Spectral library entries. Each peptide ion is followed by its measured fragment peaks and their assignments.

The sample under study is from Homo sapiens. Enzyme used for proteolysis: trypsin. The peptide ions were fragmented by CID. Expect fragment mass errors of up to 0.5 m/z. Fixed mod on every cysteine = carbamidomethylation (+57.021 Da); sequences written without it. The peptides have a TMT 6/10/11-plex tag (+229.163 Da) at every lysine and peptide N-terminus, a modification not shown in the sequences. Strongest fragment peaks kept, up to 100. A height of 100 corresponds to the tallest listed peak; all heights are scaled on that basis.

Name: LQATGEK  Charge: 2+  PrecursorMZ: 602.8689
186.0   4%
230.2   82%
313.2   3%
315.2   29% = a1
316.1   5%
342.4   6%
343.2   59% = b1
344.1   9%
345.2   3%
359.1   3%
375.2   3%
376.3   67% = y1
377.2   8% = y1 M+1
393.2   5%
416.1   3%
422.8   5%
430.2   4%
433.2   9%
443.3   8% = a2
447.3   6%
471.3   62% = b2
472.4   8% = b2 M+1
473.4   6%
490.2   5%
501.3   4%
502.5   3%
505.3   13% = y2
506.2   8%
514.2   12% = a3
515.2   7%
524.3   4% = b3-H2O
525.0   4%
526.1   3%
539.2   4%
542.2   40% = b3
543.2   5% = b3 M+1
544.6   10%
548.4   3%
557.3   3%
558.6   6%
560.1   10%
561.2   3%
562.2   36% = y3
563.1   6% = y3 M+1
570.7   45%
571.9   9%
573.0   6%
574.2   4%
575.5   15%
578.7   5%
579.6   4%
580.8   19%
581.6   6%
582.2   5%
585.2   25%
586.6   10%
588.1   9%
591.1   7%
594.0   100% = p-H2O++
596.7   3%
615.3   5%
630.3   8%
643.2   23% = b4
644.3   3% = b4 M+1
660.6   5%
663.2   44% = y4
664.3   7% = y4 M+1
700.2   16% = b5
701.2   4% = b5 M+1
732.2   7%
733.4   4%
734.4   65% = y5
751.5   3%
752.3   4%
758.2   3%
759.4   4%
772.2   5%
773.1   5%
785.3   3%
801.3   5%
829.3   45% = b6
830.4   10% = b6 M+1
831.3   3%
844.2   12%
845.4   29% = y6-NH3
846.4   5% = y6-NH3 M+1
847.4   16%
861.2   4%
862.3   75% = y6
863.4   14% = y6 M+1
975.6   44%
1029.4   9%
1030.6   5%
1031.5   3%
1032.4   7%
1046.4   40%
1047.4   73%
1048.5   42%
1049.5   52%
1050.8   45%
Confidence: 99%

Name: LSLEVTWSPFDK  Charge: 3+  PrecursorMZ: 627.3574
217.1   4%
245.2   6%
359.2   5%
360.0   5%
368.3   67% = y4++
375.3   7%
376.3   35% = y1
377.3   6% = y1 M+1
402.9   9%
411.8   23% = y5++
419.1   6%
421.2   8%
427.6   6%
436.8   8%
447.2   6%
458.1   5%
463.2   7%
473.1   7% = y2-H2O
474.2   15%
475.3   14%
489.3   7%
491.3   18% = y2
492.2   4% = y2 M+1
495.6   7%
501.1   6%
502.2   16%
504.4   15%
505.5   9%
510.1   12%
512.1   4%
514.7   19%
519.6   4%
520.8   63% = b7-H2O++
528.1   8%
529.9   22% = b7++
535.1   5%
536.6   4%
539.1   5%
542.4   4%
546.2   5%
548.4   4%
553.3   27%
555.5   6%
559.7   10%
564.3   6%
565.1   8%
566.9   7%
573.4   75% = b8++
576.3   7%
576.9   4%
578.1   8%
578.8   4%
582.3   4%
583.3   7%
587.5   4%
591.4   8%
596.3   5%
599.3   5%
601.4   4%
604.3   4%
605.1   10% = y8++
609.3   35%
610.3   12%
613.6   14%
615.4   7%
616.2   4%
618.0   4%
618.6   29%
621.6   12%
638.3   21% = y3
639.2   4% = y3 M+1
640.4   6%
656.2   4%
662.6   4%
666.2   4%
672.2   5% = b4
686.6   6%
696.1   4%
710.1   4%
717.2   5%
722.5   10%
735.2   100% = y4
736.3   20% = y4 M+1
737.1   9%
738.3   13%
745.1   6%
752.9   5%
771.2   16% = b5
804.3   5% = y5-H2O
822.3   38% = y5
823.5   5%
844.9   7%
854.4   13% = b6-H2O
872.3   25% = b6
873.4   6% = b6 M+1
1008.4   4% = y6
1058.5   19% = b7
1059.4   4% = b7 M+1
1145.4   20% = b8
1146.3   19%
Confidence: 99%

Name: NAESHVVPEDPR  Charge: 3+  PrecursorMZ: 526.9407
175.2   2% = y1
230.3   1%
254.3   1%
255.3   1%
272.3   45% = y2
342.2   6%
376.1   2%
384.9   3% = b5++
434.4   7% = b6++
441.3   1%
483.9   11% = b7++
491.8   1%
494.8   4%
509.1   2%
518.2   3% = y9++
544.2   1%
602.2   1%
613.3   3%
654.4   100% = b10++
655.8   2%
712.2   3% = y6
867.3   1%
895.3   1%
966.4   5% = b7
967.5   2% = b7 M+1
Confidence: 99%

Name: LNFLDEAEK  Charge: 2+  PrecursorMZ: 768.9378
230.1   16%
315.3   8%
343.3   16% = b1
376.3   41% = y1
444.3   7%
457.3   17% = b2
473.2   5%
487.2   5% = y2-H2O
505.5   19% = y2
520.2   6%
527.3   4%
530.3   6%
543.3   4%
570.8   6%
576.3   50% = y3 or a3
577.5   6%
585.2   19%
586.4   4%
604.3   25% = b3
607.3   4%
612.8   14%
621.9   7%
640.2   4%
644.5   4%
649.2   4%
666.2   4%
675.2   6%
678.3   5%
683.2   7%
684.2   4%
686.4   33%
687.3   17%
688.2   5%
689.3   8% = a4
690.3   7%
691.2   5%
695.2   13%
698.3   4%
703.1   8%
705.2   87% = y4
706.3   16% = y4 M+1
717.3   20% = b4
718.3   5% = b4 M+1
719.2   7%
725.4   7%
733.2   4%
735.4   4%
736.9   17%
738.3   5%
741.5   12%
746.4   15%
747.6   7%
748.5   6%
751.1   26%
752.4   4%
753.3   5%
754.3   7%
755.3   7%
756.9   8%
757.8   6%
760.2   74% = p-H2O++
807.5   4%
815.3   4% = b5-NH3
820.2   25% = y5
821.4   6% = y5 M+1
832.4   100% = b5
833.6   14%
836.2   4%
837.5   8%
854.8   5%
863.1   5%
872.5   4%
910.8   8%
912.0   6%
929.4   6%
933.6   33% = y6
952.3   14%
961.4   24% = b6
962.4   4% = b6 M+1
965.0   7%
1000.4   7%
1010.4   4%
1032.4   11% = b7
1064.2   4%
1080.5   16% = y7
1081.7   4% = y7 M+1
1141.7   7%
1161.5   21% = b8
1162.5   8% = b8 M+1
1179.7   10%
1194.8   40% = y8
1307.7   12%
1363.6   4%
1364.6   5%
1378.7   15%
1379.7   26%
1380.7   15%
1381.7   30%
1382.7   19%
1383.6   4%
Confidence: 99%

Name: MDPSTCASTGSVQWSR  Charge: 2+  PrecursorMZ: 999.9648
333.2   2%
361.3   5% = b1
362.0   6%
362.9   2%
366.2   2%
404.3   2%
476.1   72% = b2
477.2   34%
478.2   21%
479.2   3%
576.1   2%
577.3   2%
660.0   2%
661.5   2%
700.5   2%
723.2   2%
743.1   2%
744.0   2%
762.1   2%
763.1   2%
763.8   3%
820.3   4%
821.1   3%
822.9   2%
839.6   2%
841.4   4%
842.0   2%
843.5   3%
893.4   4% = a6
903.5   2%
910.2   2%
912.8   3%
916.4   2%
920.1   2%
921.5   5% = b6
922.5   2% = b6 M+1
923.2   4%
926.3   2%
931.9   2%
937.9   3%
942.1   2%
942.9   6%
944.3   2%
955.4   3%
956.3   2%
957.2   4%
959.5   2%
962.0   3%
966.2   3%
968.7   3%
969.3   2%
970.5   2%
971.2   2%
973.3   2%
974.4   7% = b7-H2O
977.0   2%
978.9   5%
980.9   2%
983.0   17%
984.1   10%
986.3   2%
992.1   11%
1078.3   2%
1079.3   4% = b8
1080.3   3% = b8 M+1
1082.0   2%
1239.3   5%
1240.8   2%
1257.6   2%
1325.5   3%
1326.4   2%
1340.4   2%
1341.6   2%
1342.6   2%
1406.5   3%
1425.7   3%
1427.6   2%
1481.7   2%
1505.8   2%
1506.7   2%
1507.7   3%
1508.8   2%
1523.7   17% = y14
1524.7   41%
1525.7   100%
1526.8   26%
1528.3   2%
1552.7   2%
1553.7   5%
1622.7   2%
1639.8   2%
1640.8   8%
1641.7   2%
1828.0   2%
1829.8   2%
1842.8   4%
1844.0   5%
1844.8   3%
1845.7   2%
1846.8   3%
Confidence: 99%

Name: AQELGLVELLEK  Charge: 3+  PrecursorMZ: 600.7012
229.0   3%
230.0   3%
243.2   1%
247.1   1%
309.6   2%
313.2   3%
314.2   1%
342.1   1%
356.1   2%
366.5   1%
375.2   2%
376.2   50% = y1
377.2   14% = y1 M+1
382.4   2%
421.6   4%
431.4   2%
433.1   1%
455.3   1%
457.0   1%
463.2   2%
471.0   13% = b7++ or y6-H2O++
472.0   2%
476.2   2%
481.2   2%
485.1   3%
486.3   2%
487.2   10% = y2-H2O
488.2   3%
489.3   4%
490.4   2%
501.1   1%
502.1   1%
504.2   1%
505.3   68% = y2
506.3   26% = y2 M+1
507.2   3%
513.3   1%
518.9   1%
524.2   1%
529.2   1%
535.6   50% = b8++
540.1   1%
541.0   2%
542.0   1%
544.5   1%
548.0   3%
553.1   1%
554.9   2%
556.3   2%
559.6   2%
560.7   1%
562.2   1%
562.9   2%
563.9   2%
565.1   3% = y8++
565.9   2%
568.3   1%
569.2   1%
570.0   2%
571.5   3%
577.5   1%
578.5   3%
579.5   2%
580.6   2%
583.2   23% = b9-H2O++ or b9-NH3++
584.9   2%
585.6   2%
587.2   11%
589.1   3%
590.0   2%
592.1   85% = b9++
594.8   1%
618.2   22% = y3
619.3   12% = y3 M+1
625.9   1%
643.2   1%
647.4   1%
648.7   100% = b10++
650.1   2%
656.7   1%
661.2   2%
671.1   2% = b4
713.3   42% = b11++
714.7   2%
728.3   1%
729.2   1%
731.3   4% = y4
732.2   3%
841.3   6% = b6
842.3   7% = y5-H2O
843.1   1% = y5-H2O M+1
860.5   2%
861.5   2%
940.2   2%
941.4   2%
942.6   1%
1069.4   2% = b8
1070.4   6%
1071.6   1%
1183.6   3%
Confidence: 99%